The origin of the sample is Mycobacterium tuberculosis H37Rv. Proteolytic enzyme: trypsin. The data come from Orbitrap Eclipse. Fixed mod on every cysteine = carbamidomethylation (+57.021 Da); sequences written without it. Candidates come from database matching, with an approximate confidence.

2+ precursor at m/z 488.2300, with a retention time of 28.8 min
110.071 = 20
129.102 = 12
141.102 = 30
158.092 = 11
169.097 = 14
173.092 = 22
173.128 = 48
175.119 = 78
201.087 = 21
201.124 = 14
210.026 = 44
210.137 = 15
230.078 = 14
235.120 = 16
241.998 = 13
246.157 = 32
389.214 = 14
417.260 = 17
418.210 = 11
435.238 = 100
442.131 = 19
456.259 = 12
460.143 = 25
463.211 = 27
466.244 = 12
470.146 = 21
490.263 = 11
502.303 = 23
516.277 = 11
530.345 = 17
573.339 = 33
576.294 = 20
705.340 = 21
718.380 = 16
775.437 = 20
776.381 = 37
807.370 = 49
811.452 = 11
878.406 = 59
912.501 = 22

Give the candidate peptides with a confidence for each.
PAGEADPYR (98%)

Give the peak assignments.
175.119 y1; 435.238 y3; 807.370 y7; 878.406 y8; 169.097 b2; 158.092 y1-NH3; 418.210 y3-NH3; 141.102 a2

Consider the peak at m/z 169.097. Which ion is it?
The peak at m/z 169.097 is b2: the first 2 residues (PA), charge 1+.

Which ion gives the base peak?
m/z: 435.238 | Ion: y3 | Description: the last 3 residues (PYR), charge 1+

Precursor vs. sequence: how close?
Calculated m/z 488.2302 implies an error of -0.3 ppm.

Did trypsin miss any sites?
Missed cleavages: none.